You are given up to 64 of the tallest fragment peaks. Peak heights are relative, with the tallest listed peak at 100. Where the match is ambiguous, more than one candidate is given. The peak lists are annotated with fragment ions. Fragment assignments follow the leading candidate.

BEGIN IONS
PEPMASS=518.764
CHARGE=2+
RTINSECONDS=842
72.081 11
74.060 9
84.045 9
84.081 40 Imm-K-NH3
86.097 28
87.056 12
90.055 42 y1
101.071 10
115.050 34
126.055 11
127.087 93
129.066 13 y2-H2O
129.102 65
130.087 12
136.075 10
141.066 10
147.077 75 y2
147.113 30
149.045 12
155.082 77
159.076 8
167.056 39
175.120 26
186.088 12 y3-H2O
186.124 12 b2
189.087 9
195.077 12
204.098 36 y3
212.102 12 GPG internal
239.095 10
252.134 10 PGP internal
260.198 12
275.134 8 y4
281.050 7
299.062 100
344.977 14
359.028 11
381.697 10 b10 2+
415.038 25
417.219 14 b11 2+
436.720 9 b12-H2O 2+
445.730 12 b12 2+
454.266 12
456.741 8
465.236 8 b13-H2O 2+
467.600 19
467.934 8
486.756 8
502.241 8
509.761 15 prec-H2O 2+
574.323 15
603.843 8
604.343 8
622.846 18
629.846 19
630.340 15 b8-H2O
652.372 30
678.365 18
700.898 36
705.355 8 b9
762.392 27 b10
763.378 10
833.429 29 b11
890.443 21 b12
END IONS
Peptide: KGPGPGGPGGAGGA
Confidence in the match: high, 85%
Calculated mass: 1035.5098 Da; Intensity explained: 32%; Bonds covered: 6 of 13; Protein match: Neurogranin (Nrgn, P60761); Residues: 54-67; Precursor neutral mass: 1035.513 Da; Peptide ends: one end was not made by the enzyme; Order not shown by the fragments: K1-G2, P3-G9

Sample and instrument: This one is from Mus musculus. The sample: material: brain tryptic digest; dose: 100 ng peptide injected. The proteins were cleaved with trypsin. Measured on Q Exactive (HCD).